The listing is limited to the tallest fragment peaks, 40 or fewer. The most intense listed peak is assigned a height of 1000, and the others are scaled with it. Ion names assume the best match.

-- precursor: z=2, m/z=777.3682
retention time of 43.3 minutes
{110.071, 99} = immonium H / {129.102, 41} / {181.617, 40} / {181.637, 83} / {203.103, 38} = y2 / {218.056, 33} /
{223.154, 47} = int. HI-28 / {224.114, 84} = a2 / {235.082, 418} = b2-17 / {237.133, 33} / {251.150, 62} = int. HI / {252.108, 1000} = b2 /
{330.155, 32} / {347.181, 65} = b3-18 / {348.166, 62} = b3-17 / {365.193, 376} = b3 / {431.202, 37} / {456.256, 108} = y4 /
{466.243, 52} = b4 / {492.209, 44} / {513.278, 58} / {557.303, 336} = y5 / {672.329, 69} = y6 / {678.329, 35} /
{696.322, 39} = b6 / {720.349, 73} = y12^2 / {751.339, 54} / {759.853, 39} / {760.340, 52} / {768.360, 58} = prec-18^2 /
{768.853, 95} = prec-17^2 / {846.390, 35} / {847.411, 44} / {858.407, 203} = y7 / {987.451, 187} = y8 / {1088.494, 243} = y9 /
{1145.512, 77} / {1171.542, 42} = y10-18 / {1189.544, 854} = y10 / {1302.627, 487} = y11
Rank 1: NHITTEWDTPRPS, probability 0.99
Modifications: none | Formula: C67H100N20O23 | Intensity explained: 87% | Cleavages seen: 10 of 12 | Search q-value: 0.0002 | Termini: one end was not made by the enzyme

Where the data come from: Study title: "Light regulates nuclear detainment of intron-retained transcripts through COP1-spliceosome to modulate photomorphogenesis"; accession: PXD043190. Organism(s): Arabidopsis thaliana. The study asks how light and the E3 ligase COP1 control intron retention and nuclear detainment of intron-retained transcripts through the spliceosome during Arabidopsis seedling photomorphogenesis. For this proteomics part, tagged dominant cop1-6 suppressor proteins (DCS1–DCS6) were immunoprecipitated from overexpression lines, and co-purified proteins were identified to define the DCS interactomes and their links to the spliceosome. Conditions of this sample: genotype: DCS2 overexpression (YFP tag); treatment: immunoprecipitation bait DCS2 (YFP tag). Proteins were digested with trypsin. The instrument was Orbitrap Fusion, and the fragmentation method was HCD.